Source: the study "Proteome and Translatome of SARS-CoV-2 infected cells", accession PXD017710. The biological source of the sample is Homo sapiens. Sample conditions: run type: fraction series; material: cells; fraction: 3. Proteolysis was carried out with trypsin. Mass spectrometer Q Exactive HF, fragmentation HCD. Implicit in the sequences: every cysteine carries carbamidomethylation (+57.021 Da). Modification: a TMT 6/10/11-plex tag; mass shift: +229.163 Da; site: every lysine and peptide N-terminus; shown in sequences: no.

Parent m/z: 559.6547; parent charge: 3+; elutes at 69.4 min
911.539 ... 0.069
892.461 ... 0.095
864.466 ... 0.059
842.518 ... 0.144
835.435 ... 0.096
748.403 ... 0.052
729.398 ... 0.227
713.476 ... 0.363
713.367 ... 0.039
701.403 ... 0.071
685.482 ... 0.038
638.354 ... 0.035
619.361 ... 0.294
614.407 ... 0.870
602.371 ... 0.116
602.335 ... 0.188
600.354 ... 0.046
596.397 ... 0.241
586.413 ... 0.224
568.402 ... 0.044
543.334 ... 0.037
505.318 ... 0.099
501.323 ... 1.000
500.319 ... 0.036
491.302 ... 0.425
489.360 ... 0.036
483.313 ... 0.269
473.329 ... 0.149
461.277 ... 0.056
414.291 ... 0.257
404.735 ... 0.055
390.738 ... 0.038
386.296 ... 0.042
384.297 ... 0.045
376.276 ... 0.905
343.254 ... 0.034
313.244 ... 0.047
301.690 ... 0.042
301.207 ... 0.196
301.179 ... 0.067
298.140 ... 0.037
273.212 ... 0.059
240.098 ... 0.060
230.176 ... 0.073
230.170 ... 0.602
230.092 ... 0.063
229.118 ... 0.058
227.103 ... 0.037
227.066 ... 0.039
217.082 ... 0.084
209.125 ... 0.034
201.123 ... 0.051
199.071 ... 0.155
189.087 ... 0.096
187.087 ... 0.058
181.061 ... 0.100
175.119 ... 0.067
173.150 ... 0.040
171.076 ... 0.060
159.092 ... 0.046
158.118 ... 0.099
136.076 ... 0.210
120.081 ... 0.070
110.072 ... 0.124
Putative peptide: ALSIVESEQDK (0.99)
PTMs: only the fixed ones
Elemental formula: C67[13C]8H127N15[15N]2O25
Theoretical neutral mass: 1675.9398 Da
Share of listed intensity explained: 74%
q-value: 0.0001
Species: Homo sapiens
Precursor neutral mass: 1675.942 Da
Order taken from the database: none
Assigned peaks: internal-ES-CO 189.087 | internal-ES-H2O 199.071 | internal-LS 201.123 | internal-ES 217.082 | internal-VE 229.118 | tag ion 230.170 | a1 273.212 | y3-H2O^2 301.179 | b1 301.207 | y1 376.276 | a2 386.296 | b2 414.291 | a3 473.329 | b3-H2O 483.313 | y2 491.302 | b3 501.323 | a4 586.413 | b4-H2O 596.397 | y3-NH3 602.335 | b4 614.407 | y3 619.361 | a5 685.482 | b5 713.476 | y4 748.403 | y5 835.435 | b6 842.518 | b7-H2O 911.539